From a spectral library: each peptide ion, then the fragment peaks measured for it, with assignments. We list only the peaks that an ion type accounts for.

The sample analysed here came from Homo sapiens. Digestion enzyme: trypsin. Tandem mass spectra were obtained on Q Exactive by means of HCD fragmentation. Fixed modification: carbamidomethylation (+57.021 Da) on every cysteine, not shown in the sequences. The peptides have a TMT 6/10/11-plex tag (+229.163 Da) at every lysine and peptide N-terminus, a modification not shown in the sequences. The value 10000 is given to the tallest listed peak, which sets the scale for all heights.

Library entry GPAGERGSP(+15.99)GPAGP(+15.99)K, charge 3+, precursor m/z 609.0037
[230.170:10000] cleaved tag
[287.191:4454] b1
[489.324:4795] y2
[519.262:2938] b9-NH3++
[546.345:6945] y3
[556.290:1852] b10++
[603.333:1625] prec-NH3+++
[617.381:2158] y4
[641.341:2407] b5
[714.438:2303] y5
[769.909:2932] y14++
[771.456:2263] y6
[837.443:1763] b7-NH3
[884.505:2555] y7
[924.474:2506] b8-NH3
P(correct): 90%

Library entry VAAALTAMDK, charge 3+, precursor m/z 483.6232
[230.170:3174] cleaved tag
[301.243:695] a1
[329.239:1300] b1
[376.276:4846] y1
[400.276:1849] b2
[443.318:233] a3
[471.313:5020] b3
[491.303:4707] y2
[514.356:747] a4
[542.350:10000] b4
[622.343:3206] y3
[655.434:2450] b5
[693.380:1048] y4
[738.473:1700] b6-H2O
[756.480:242] b6
[794.429:280] y5
P(correct): 99%

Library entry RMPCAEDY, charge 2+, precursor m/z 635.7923
[136.076:3539] imm(Y)
[182.081:3816] y1
[230.170:8786] cleaved tag
[297.108:2273] y2
[386.271:3044] b1
[387.701:2534] b4++
[487.741:4172] b6++
[500.285:7599] b2-NH3
[545.254:10000] b7++
[757.368:4773] b4-NH3
[828.406:2231] b5-NH3
P(correct): 98%